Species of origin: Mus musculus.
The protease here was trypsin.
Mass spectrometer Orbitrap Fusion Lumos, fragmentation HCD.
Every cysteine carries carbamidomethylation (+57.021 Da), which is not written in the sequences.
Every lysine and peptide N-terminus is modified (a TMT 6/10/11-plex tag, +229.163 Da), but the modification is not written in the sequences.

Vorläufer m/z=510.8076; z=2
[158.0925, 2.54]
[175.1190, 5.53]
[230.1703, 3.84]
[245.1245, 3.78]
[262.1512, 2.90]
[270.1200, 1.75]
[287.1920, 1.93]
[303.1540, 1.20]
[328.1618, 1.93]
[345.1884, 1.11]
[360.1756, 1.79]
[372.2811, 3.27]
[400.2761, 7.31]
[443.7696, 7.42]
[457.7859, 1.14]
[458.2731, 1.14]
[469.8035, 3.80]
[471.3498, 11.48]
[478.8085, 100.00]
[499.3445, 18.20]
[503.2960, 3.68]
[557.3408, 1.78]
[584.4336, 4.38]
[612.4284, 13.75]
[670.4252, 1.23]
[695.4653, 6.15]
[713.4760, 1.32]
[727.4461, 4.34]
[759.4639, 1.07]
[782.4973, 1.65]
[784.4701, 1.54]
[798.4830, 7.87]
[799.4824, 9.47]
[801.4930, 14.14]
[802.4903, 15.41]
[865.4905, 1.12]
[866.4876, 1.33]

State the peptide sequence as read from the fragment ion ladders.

Given a precursor m/z of 510.8076 and a charge of 2+, the neutral mass equals 1019.601 Da.

For the b series, read from the N-terminus and start from a proton (1.007):
b1 287.1920: +286.1847 = G with the terminal +229.16
b2 400.2761: +113.0841 = L/I
b3 499.3445: +99.0684 = V
b4 612.4284: +113.0839 = L/I
b5 759.4639: +147.0355 = M(+15.99)
Remaining mass between the last b ion and MH+ - H2O: 243.13 = a gap (could be R + S, in either order)

From these steps alone: GLVLM[Oxidation]{243.13}. Read L as L or I.

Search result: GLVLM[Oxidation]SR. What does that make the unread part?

243.13 Da is SR, whose residues add up to 243.133.
Its calculated mass is 1019.600 Da, and the precursor gives 1019.601.

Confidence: 99%
Peak assignments:
158.0925 y(1)-17
175.1190 y(1)
230.1703 cleaved tag
245.1245 y(2)-17
262.1512 y(2)
287.1920 b(1)
345.1884 y(3)-64
372.2811 a(2)
400.2761 b(2)
458.2731 y(4)-64
471.3498 a(3)
478.8085 p-64^2
499.3445 b(3)
557.3408 y(5)-64
584.4336 a(4)
612.4284 b(4)
670.4252 y(6)-64
695.4653 b(5)-64
759.4639 b(5)
782.4973 b(6)-64